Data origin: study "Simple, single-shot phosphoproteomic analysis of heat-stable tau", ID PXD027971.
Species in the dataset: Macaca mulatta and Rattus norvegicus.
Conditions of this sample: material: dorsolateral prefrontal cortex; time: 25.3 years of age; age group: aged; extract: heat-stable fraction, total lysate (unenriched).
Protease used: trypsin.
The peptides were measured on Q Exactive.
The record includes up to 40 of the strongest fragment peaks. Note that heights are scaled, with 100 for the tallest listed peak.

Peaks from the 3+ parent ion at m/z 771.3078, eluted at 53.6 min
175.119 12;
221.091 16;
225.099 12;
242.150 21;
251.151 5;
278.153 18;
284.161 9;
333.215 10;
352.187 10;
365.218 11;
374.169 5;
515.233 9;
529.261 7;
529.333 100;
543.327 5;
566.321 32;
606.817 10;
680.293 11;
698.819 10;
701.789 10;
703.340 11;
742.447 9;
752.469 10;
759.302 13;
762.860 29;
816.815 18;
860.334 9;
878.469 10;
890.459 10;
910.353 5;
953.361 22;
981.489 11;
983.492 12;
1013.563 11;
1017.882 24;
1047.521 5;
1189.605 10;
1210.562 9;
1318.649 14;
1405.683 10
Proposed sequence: RRAEEEEEEEDDDSGEEMK
Match probability: 90%
Could also be: none close
Modified residues: none | Explained intensity: 24% | Bonds covered: 7 of 18 | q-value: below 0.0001 | Order not fixed by the main ion series: R1-E8, E9-D11, G15-E16, M18-K19
Interpreted peaks:
- y2, 278.15
- b8++, 515.23
- y6, 680.29
- b11++, 701.79
- b12++, 759.30
- b13++, 816.82
- b14++, 860.33
- y8, 910.35
- b16++, 953.36
- b17++, 1017.88